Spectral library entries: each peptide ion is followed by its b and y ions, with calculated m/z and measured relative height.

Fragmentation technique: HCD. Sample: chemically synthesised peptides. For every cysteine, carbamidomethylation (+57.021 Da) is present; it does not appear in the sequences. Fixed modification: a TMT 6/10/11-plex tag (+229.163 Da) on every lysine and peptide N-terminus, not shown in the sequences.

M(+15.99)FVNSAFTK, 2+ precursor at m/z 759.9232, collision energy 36
376.276 100 y1
377.206 37 b1
477.323 73 y2
524.274 23 b2
623.342 11 b3
624.392 56 y3
695.429 48 y4
737.385 10 b4
782.461 60 y5
824.417 7 b5
895.455 9 b6
896.504 74 y6
995.572 37 y7
1042.523 7 b7
1142.641 43 y8

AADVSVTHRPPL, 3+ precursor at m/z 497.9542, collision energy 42
132.102 1 y1
229.155 17 y2
301.207 9 b1
310.187 9 y5^2
326.207 23 y3
360.711 4 y6^2
372.244 12 b2
482.309 14 y4
487.271 100 b3
586.340 29 b4
619.367 16 y5
673.372 26 b5
720.415 22 y6
772.440 2 b6
819.484 5 y7
873.488 1 b7
906.516 4 y8

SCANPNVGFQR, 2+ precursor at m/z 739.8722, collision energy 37
175.119 46 y1
303.178 7 y2
317.202 26 b1
450.246 6 y3
477.233 27 b2
507.267 16 y4
548.270 28 b3
606.336 9 y5
662.313 100 b4
720.379 4 y6
759.366 6 b5
817.432 46 y7
873.409 37 b6
931.474 16 y8
972.477 17 b7
1002.512 16 y9
1029.499 15 b8
1162.542 17 y10
1176.567 7 b9
1304.625 12 b10

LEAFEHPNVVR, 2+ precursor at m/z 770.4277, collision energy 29
175.119 45 y1
274.187 6 y2
343.254 44 b1
373.256 5 y3
472.297 53 b2
478.756 9 b6^2
543.334 29 b3
584.352 44 y5
633.838 30 b9^2
683.372 24 b10^2
690.402 20 b4
721.410 100 y6
819.445 91 b5
850.453 15 y7
956.504 49 b6
997.521 30 y8
1068.558 52 y9
1197.601 59 y10
1266.668 7 b9
1365.736 22 b10

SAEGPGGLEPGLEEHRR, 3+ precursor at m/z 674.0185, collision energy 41
175.119 63 y1
234.643 12 y3^2
299.164 7 y4^2
317.202 21 b1
331.220 3 y2
363.686 3 y5^2
388.239 23 b2
420.228 3 y6^2
448.738 4 y7^2
468.279 9 y3
497.265 56 y8^2
517.282 46 b3
561.786 2 y9^2
574.303 76 b4
597.322 6 y4
646.839 2 y11^2
671.356 4 b5
723.876 4 y13^2
726.364 3 y5
728.378 22 b6
752.387 10 y14^2
785.399 100 b7
852.427 2 y16^2
896.470 5 y7
898.483 25 b8
923.468 4 b16^2
993.522 16 y8
1027.526 18 b9

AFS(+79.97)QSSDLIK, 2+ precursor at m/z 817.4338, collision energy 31
301.207 63 b1
376.276 100 y1
448.276 30 b2
489.360 25 y2
602.444 61 y3
717.471 11 y4
804.503 17 y5
891.535 14 y6
1032.424 3 b7

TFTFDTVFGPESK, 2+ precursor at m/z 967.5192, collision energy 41
331.218 58 b1
376.276 38 y1
463.308 50 y2
478.286 43 b2
579.334 38 b3
689.403 41 y4
726.402 13 b4
746.425 56 y5
841.429 100 b5
893.493 42 y6
942.477 44 b6
992.561 8 y7
1041.545 16 b7
1093.609 8 y8
1188.614 7 b8
1208.636 5 y9
1245.635 5 b9
1355.704 2 y10

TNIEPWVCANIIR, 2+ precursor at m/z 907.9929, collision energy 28
175.119 28 y1
288.203 3 y2
331.218 27 b1
401.287 3 y3
445.261 24 b2
515.330 4 y4
558.345 33 b3
586.367 4 y5
687.387 100 b4
746.398 12 y6
784.440 3 b5
845.466 5 y7
970.520 8 b6
1069.588 10 b7
1128.598 51 y9
1257.641 15 y10
1370.725 4 y11
1484.768 5 y12

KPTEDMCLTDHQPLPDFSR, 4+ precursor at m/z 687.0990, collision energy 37
175.119 11 y1
262.151 2 y2
294.218 8 b1^2
311.153 4 y5^2
393.268 2 b3^2
409.219 30 y3
457.789 5 b4^2
515.303 38 b5^2
524.246 3 y4
580.823 17 b6^2
587.428 13 b1
596.300 15 b11^3
621.299 33 y5
638.987 15 b12^3
660.838 37 b7^2
717.380 18 b8^2
734.383 6 y6
767.904 10 b9^2
825.418 70 b10^2
831.436 100 y7
893.947 5 b11^2
957.976 1 b12^2
959.495 4 y8
1029.598 4 b5
1096.553 2 y9
1160.639 2 b6
1433.753 1 b8
1649.828 2 b10

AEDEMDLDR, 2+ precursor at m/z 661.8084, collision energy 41
175.119 100 y1
290.146 8 y2
301.207 11 b1
403.230 36 y3
430.250 9 b2
518.257 2 y4
545.277 27 b3
649.297 4 y5
674.319 20 b4
778.340 9 y6
805.360 3 b5
920.387 11 b6

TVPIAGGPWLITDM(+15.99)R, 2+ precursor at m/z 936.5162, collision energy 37
175.119 12 y1
322.154 21 y2
331.218 100 b1
430.286 97 b2
437.181 1 y3
527.339 4 b3
538.229 2 y4
640.423 18 b4
711.460 16 b5
768.482 8 b6
825.503 21 b7
1047.529 1 y8
1108.635 9 b9
1161.572 2 y10
1221.719 9 b10
1232.609 3 y11
1345.693 1 y12
1435.851 1 b12
1442.746 8 y13
1550.878 7 b13

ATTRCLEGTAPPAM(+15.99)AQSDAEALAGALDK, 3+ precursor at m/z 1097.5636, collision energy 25
376.276 43 y1
491.303 14 y2
531.284 11 b7^2
604.387 14 y3
610.319 3 b9^2
645.837 23 b10^2
675.424 11 y4
694.364 11 b11^2
695.375 6 y12^2
732.445 49 y5
778.409 11 b13^2
803.482 37 y6
851.926 11 b14^2
887.445 9 b15^2
916.567 20 y7
951.474 20 b16^2
987.604 23 y8
994.990 6 b17^2
1001.012 100 y18^2
1036.530 9 y19^2
1052.504 49 b18^2
1061.561 34 b7
1088.022 6 b19^2
1115.565 6 y21^2
1152.544 31 b20^2
1188.062 31 b21^2
1219.630 6 b9
1244.604 37 b22^2
1280.123 40 b23^2
1290.667 57 b10
1302.710 6 y11
1308.633 11 b24^2
1344.152 9 b25^2
1400.694 9 b26^2
1458.207 14 b27^2
1517.801 6 y13

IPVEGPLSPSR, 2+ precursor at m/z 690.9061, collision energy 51
175.119 74 y1
262.151 7 y2
280.164 17 y5^2
343.254 100 b1
359.204 42 y3
440.307 11 b2
446.236 17 y4
539.375 21 b3
559.320 4 y5
656.373 9 y6
668.418 13 b4
713.394 38 y7
725.440 23 b5
842.437 7 y8
941.505 4 y9
1038.558 12 y10

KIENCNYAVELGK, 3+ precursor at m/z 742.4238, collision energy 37
294.218 5 b1^2
350.760 4 b2^2
376.276 31 y1
415.281 12 b3^2
433.297 55 y2
472.302 8 b4^2
546.381 42 y3
552.318 31 b5^2
587.428 8 b1
609.339 100 b6^2
675.424 46 y4
690.871 62 b7^2
700.512 3 b2
726.389 58 b8^2
774.492 38 y5
775.924 17 b9^2
829.555 4 b3
840.445 12 b10^2
845.529 25 y6
943.598 4 b4
1008.593 6 y7
1217.671 8 b6
1380.735 3 b7